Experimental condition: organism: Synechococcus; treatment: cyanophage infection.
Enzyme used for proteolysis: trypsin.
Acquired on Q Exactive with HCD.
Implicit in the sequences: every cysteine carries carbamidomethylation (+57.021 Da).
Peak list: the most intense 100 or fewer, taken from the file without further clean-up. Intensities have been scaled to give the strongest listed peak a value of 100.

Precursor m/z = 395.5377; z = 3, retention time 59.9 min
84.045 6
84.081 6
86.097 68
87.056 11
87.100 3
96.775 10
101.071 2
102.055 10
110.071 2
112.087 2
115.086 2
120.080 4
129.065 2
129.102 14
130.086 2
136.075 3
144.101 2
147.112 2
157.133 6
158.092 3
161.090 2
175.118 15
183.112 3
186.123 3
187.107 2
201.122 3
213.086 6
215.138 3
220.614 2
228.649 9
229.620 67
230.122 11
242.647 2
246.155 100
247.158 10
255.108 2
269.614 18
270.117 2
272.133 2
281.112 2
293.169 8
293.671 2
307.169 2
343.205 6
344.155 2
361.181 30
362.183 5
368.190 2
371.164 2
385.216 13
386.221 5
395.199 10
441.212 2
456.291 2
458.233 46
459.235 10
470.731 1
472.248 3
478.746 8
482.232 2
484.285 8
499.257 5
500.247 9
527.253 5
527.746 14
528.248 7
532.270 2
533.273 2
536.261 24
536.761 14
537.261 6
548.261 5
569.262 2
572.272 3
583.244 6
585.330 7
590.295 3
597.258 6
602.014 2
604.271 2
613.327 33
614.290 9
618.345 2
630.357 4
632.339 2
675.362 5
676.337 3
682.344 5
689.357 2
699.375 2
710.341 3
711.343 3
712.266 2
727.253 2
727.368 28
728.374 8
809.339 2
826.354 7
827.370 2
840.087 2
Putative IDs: {"LDRVENPDAR": "confident"}
Modifications: none; Calculated mass: 1183.5945 Da; Mass error: -2.8 ppm; Matched intensity: 74%; Bonds covered: 9 of 9; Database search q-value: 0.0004
Peak annotations: y2 = 246.155 | L/I immonium = 86.097 | y4++ = 229.620 | y4 = 458.233 | b5 = 613.327 | y3 = 361.181 | b6 = 727.368 | y9++ = 536.261 | y1 = 175.118 | y9++ isotope = 536.761 | y9-NH3++ = 527.746 | b3 = 385.216 | y4++ isotope = 230.122 | N immonium = 87.056 | y4 isotope = 459.235 | E immonium = 102.055 | y2 isotope = 247.158 | int(DRVE) = 500.247 | b6 isotope = 728.374 | b4 = 484.285 | y8++ = 478.746 | y9-NH3++ isotope = 528.248 | a5 = 585.330 | y9++ 2nd isotope = 537.261 | int(PD) = 213.086 | E-H2O immonium = 84.045 | y9-H2O++ = 527.253 | int(RVEN) = 499.257 | y3 isotope = 362.183 | b3 isotope = 386.221 | L/I immonium isotope = 87.100 | a2 = 201.122 | y1-NH3 = 158.092 | y5 = 572.272 | b6-NH3 = 710.341 | b4++ = 242.647 | b5++ = 307.169 | y3-NH3 = 344.155 | a6 = 699.375 | y4-H2O++ = 220.614 | b3-NH3 = 368.190 | R-NH3 immonium = 112.087 | a4 = 456.291 | y4-NH3 = 441.212 | int(DR) = 272.133